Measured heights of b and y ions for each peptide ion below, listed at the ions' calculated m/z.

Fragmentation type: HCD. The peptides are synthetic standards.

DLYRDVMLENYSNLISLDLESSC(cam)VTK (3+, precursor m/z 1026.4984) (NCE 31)
147.1128	12	y1
229.1183	18	b2
248.1605	28	y2
347.2289	11	y3
503.7549	4	b8++
507.2596	31	y4
548.2827	5	b4
568.2762	10	b9++
594.2916	29	y5
625.2977	13	b10++
663.3097	12	b5
681.3236	56	y6
706.8294	29	b11++
750.3454	11	b12++
762.3781	28	b6
807.3669	6	b13++
810.3662	37	y7
833.4218	3	y15++
863.9089	62	b14++
893.4186	48	b7
923.4503	35	y8
1006.5026	55	b8
1038.4772	59	y9
1134.5645	3	b19++
1135.5452	43	b9
1151.5613	25	y10
1238.5933	100	y11
1249.5881	35	b10
1351.6774	39	y12
1412.6515	13	b11
1464.7615	5	y13
1499.6835	8	b12
1578.8043	3	y14
1613.7264	11	b13
1665.8364	4	y15
1726.8105	6	b14
1839.8945	3	b15

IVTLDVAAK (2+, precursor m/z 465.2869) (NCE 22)
147.1128	1	y1
213.1598	40	b2
218.1499	1	y2
289.1870	1	y3
314.2074	3	b3
359.2107	3	y7++
388.2554	2	y4
408.7449	2	y8++
427.2915	1	b4
503.2824	5	y5
542.3184	1	b5
616.3665	7	y6
712.4240	1	b7
717.4141	100	y7
783.4611	1	b8
816.4825	9	y8

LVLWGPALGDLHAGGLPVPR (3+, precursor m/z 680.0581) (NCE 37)
175.1190	6	y1
186.1237	2	y3++
213.1598	100	b2
234.6501	1	y4++
272.1717	45	y2
326.2438	14	b3
371.2401	3	y3
452.2616	18	y9++
468.2929	31	y4
508.8036	7	y10++
512.3231	4	b4
566.3171	3	y11++
569.3446	4	b5
581.3770	4	y5
594.8278	11	y12++
638.3984	8	y6
651.3699	18	y13++
686.8884	7	y14++
695.4199	45	y7
735.4148	24	y15++
763.9255	31	y16++
766.4570	56	y8
856.9652	4	y17++
903.5159	35	y9
913.5072	1	y18++
1016.6000	18	y10
1131.6270	8	y11
1188.6484	33	y12
1301.7324	10	y13
1372.7695	6	y14
1469.8223	2	y15
1526.8438	4	y16